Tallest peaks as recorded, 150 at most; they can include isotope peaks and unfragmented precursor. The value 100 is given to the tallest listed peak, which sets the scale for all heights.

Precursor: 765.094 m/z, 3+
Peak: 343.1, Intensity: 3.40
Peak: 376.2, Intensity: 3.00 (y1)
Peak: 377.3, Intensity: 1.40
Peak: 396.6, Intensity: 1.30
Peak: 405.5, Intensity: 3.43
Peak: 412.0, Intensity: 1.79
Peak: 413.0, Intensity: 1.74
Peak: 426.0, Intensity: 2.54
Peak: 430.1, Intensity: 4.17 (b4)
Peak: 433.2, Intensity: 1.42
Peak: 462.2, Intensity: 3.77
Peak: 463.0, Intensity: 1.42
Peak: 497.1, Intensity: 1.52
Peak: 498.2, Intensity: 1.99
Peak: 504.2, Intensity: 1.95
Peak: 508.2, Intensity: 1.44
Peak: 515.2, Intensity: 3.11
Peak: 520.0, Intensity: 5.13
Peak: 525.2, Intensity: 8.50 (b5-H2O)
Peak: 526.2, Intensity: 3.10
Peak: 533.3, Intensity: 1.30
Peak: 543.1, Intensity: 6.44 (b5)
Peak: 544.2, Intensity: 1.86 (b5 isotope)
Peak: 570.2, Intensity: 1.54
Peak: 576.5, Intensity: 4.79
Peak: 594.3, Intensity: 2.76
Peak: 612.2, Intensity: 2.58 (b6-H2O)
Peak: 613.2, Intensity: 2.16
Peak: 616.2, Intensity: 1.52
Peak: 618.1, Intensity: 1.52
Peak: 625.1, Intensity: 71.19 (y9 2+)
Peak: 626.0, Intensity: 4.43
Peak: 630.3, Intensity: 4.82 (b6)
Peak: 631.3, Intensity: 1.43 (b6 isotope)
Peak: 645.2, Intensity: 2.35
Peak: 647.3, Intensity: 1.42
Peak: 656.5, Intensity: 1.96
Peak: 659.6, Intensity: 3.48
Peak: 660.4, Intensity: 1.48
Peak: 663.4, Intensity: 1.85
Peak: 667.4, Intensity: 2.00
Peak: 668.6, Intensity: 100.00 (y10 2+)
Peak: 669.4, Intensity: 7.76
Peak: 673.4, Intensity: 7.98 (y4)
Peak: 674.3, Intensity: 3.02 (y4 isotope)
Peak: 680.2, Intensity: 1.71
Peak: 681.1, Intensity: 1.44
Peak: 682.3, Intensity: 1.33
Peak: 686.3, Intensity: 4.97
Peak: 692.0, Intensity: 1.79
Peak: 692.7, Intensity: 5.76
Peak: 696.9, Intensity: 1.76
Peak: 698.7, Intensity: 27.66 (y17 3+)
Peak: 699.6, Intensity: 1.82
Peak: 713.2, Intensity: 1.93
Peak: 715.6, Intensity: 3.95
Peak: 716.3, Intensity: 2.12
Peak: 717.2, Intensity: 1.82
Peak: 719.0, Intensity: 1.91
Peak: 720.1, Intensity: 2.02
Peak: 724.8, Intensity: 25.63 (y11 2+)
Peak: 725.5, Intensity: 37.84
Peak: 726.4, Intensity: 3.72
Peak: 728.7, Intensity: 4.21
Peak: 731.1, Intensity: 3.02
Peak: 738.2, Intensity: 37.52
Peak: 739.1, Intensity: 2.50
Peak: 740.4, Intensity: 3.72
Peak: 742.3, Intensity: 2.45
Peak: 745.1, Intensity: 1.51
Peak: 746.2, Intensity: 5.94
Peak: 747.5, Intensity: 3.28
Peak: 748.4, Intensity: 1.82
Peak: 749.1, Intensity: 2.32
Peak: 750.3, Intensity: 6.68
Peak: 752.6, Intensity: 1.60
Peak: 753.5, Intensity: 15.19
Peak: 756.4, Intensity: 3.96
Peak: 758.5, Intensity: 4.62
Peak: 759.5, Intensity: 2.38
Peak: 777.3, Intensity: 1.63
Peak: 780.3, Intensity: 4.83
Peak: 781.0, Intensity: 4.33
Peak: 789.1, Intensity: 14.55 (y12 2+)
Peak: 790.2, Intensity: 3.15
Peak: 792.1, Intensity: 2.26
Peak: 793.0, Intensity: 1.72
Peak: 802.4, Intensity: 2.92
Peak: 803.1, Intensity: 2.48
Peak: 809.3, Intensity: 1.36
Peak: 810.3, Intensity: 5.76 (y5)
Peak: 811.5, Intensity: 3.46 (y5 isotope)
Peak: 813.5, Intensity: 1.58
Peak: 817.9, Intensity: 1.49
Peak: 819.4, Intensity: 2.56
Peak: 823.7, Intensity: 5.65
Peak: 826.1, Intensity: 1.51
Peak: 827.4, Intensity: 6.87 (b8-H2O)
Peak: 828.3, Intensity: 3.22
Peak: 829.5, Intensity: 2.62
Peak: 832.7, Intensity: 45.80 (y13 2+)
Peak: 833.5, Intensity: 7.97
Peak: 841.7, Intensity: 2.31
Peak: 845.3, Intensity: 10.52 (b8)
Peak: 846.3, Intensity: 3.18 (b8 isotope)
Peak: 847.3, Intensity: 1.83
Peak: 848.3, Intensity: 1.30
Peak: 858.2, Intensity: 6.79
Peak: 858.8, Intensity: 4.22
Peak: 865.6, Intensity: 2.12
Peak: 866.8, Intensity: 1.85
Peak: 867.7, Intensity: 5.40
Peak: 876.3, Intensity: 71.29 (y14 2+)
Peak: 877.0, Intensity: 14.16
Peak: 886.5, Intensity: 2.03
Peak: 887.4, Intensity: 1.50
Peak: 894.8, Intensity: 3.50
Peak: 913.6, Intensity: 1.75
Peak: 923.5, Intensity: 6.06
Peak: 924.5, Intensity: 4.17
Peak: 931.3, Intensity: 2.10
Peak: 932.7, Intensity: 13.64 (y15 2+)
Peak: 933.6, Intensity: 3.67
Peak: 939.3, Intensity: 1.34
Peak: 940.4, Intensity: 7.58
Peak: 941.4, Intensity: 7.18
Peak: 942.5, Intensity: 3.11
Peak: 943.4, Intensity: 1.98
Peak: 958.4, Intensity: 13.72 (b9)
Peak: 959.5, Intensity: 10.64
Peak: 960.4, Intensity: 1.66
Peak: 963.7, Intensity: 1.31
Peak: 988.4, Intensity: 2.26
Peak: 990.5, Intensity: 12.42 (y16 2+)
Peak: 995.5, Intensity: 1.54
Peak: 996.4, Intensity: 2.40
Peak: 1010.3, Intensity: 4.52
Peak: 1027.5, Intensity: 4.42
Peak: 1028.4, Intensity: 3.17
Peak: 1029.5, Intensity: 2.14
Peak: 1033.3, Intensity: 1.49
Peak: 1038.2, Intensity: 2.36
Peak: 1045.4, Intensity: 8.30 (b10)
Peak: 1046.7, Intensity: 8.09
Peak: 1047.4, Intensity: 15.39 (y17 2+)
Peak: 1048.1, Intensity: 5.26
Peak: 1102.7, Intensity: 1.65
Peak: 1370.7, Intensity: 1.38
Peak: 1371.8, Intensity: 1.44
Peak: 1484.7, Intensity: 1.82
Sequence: TVNDLSSQLSPLDLHPSLK[+229.1629]
Conf.: almost certain
Also possible: n/a
Modifications: a TMT 6/10/11-plex tag on K19
Calculated mass: 2292.2528 Da
Intensity explained: 52%
Cleavages seen: 12 of 18
Organism: Homo sapiens
Observed mass: 2292.260 Da

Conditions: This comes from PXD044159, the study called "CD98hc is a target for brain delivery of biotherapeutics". The analysed material came from Homo sapiens. The peptides result from digestion with trypsin. Tandem mass spectra were obtained on Orbitrap Fusion by means of CID fragmentation. The fragment scans are low resolution (about ±0.5 m/z).